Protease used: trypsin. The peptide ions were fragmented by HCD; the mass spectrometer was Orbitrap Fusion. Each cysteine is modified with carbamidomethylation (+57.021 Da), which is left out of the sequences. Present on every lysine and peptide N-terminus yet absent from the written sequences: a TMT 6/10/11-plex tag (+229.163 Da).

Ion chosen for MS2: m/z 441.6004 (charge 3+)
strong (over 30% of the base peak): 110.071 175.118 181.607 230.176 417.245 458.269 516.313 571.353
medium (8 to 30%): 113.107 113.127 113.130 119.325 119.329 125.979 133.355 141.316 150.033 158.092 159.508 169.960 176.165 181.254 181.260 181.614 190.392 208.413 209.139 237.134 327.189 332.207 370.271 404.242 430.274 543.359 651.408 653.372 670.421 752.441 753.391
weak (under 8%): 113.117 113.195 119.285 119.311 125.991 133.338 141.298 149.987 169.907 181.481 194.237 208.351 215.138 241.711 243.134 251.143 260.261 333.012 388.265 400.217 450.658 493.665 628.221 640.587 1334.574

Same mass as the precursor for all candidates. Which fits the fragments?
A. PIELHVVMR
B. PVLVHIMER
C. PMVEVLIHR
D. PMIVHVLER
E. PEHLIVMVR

PMIVHVLER (D). Match counts for b and y ions: 1 for A, 1 for B, 2 for C, 9 for D and 1 for E.

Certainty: 99%
Matched peaks:
  175.12 y(1)
  417.25 y(3)
  516.31 y(4)
  653.37 y(5)
  327.19 y(5)(2+)
  752.44 y(6)
  571.35 b(3)
  670.42 b(4)
  404.24 b(5)(2+)
  158.09 y(1)-17
  400.22 y(3)-17
  209.14 internal VH-28
  215.14 internal LE-28
  237.13 internal VH
  243.13 internal LE
  110.07 imm. H